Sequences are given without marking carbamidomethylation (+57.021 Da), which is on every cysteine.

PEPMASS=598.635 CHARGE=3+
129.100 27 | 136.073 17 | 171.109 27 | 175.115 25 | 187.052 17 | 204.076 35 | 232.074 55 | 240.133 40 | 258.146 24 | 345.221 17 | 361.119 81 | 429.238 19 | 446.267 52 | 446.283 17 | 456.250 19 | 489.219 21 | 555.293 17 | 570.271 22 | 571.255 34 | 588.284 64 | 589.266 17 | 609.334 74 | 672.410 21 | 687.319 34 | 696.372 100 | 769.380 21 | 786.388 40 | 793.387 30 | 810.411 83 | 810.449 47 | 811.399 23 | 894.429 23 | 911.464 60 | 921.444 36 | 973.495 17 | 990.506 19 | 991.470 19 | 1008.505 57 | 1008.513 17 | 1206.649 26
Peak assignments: [(345.221, "y3 +GIR"), (446.267, "y4 +T"), (609.334, "y5 +Y"), (696.372, "y6 +S"), (810.411, "y7 +N"), (911.464, "y8 +T"), (1008.513, "y9 +P"), (555.293, "y10++ +T"), (232.074, "b2 +CA"), (361.119, "b3 +E"), (489.219, "b4 +K"), (588.284, "b5 +V"), (786.388, "b7 +PT"), (429.238, "y4-NH3"), (793.387, "y7-NH3"), (894.429, "y8-NH3"), (990.506, "y9-H2O"), (991.470, "y9-NH3"), (570.271, "b5-H2O"), (571.255, "b5-NH3"), (204.076, "a2"), (240.133, "EK-H2O internal"), (258.146, "EK internal"), (136.073, "Y immonium")]
Hits:
#1 CAEKVPTPTNSYTGIR (99%)
Modified residues: only the fixed ones
Formula: C76H124N22O26S
Calculated mass: 1792.8778 Da
Share of listed intensity explained: 69%
Bonds covered: 12 of 15
Precursor neutral mass: 1792.883 Da

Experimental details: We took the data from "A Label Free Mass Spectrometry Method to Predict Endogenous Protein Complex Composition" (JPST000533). Biological source: Arabidopsis thaliana. Protein correlation profiling of native soluble leaf extracts from Arabidopsis to predict the composition of endogenous protein complexes. RuBisCO-depleted cytosol-enriched extracts from two biological replicates were separated by size exclusion and ion exchange chromatography, and each fraction was analysed by label-free LC-MS/MS; elution profiles were clustered to predict complexes. The digesting enzyme was trypsin.